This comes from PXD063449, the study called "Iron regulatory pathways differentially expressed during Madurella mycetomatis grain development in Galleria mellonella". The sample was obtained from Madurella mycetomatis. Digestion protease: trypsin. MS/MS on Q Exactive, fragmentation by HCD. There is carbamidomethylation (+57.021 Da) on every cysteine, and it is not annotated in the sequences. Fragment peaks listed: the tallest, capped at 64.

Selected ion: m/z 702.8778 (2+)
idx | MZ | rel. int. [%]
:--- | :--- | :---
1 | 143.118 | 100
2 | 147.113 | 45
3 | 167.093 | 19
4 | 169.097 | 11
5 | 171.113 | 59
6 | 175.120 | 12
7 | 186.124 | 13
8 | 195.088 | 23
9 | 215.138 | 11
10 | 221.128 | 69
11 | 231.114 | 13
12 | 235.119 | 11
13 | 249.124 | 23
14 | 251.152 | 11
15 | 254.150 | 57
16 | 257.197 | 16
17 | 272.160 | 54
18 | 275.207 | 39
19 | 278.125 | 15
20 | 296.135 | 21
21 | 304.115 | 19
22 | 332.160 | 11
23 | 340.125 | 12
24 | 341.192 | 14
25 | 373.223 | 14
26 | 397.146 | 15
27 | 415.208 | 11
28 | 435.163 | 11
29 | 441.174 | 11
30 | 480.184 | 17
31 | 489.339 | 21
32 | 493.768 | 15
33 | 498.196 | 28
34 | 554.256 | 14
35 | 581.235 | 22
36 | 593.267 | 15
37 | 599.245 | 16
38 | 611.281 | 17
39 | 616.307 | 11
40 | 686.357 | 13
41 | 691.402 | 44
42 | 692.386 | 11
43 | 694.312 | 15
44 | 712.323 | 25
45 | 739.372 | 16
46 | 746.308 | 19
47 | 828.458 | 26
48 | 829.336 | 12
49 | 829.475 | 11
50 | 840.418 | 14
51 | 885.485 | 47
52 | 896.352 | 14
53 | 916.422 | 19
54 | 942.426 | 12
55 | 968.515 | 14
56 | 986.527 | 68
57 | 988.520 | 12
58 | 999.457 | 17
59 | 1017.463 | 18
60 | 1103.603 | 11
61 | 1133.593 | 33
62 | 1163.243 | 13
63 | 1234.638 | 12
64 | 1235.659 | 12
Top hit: GLTFTGHSDTLKK
Confidence: near certain, 99%
Mods: none
Precursor mass error: +0.1 ppm
Intensity explained: 67%
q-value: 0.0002
Taxon: Madurella mycetomatis
Observed mass: 1403.741 Da
Cleavage: one end was not made by the enzyme
Order not shown by the fragments: G1-L2, S8-D9
Peaks accounted for: [(143.118, "a2+"), (221.128, "int(TF-CO)"), (986.527, "y9+"), (171.113, "b2+"), (254.150, "b3-H2O+"), (272.160, "b3+"), (885.485, "y8+"), (147.113, "y1+"), (691.402, "y6+"), (275.207, "y2+"), (1133.593, "y10+"), (828.458, "y7+"), (249.124, "int(TF)"), (195.088, "int(GH)"), (489.339, "y4+"), (296.135, "int(TGH)"), (167.093, "int(GH-CO)"), (304.115, "int(SDT)"), (916.422, "b9+"), (1017.463, "b10+"), (999.457, "b10-H2O+"), (257.197, "y2-H2O+"), (278.125, "int(TGH-H2O)"), (493.768, "y9++"), (397.146, "int(GHSD)"), (968.515, "y9-H2O+"), (231.114, "int(TF-H2O)"), (1234.638, "y11+"), (340.125, "int(HSD)"), (441.174, "int(HSDT)"), (215.138, "int(LT)")]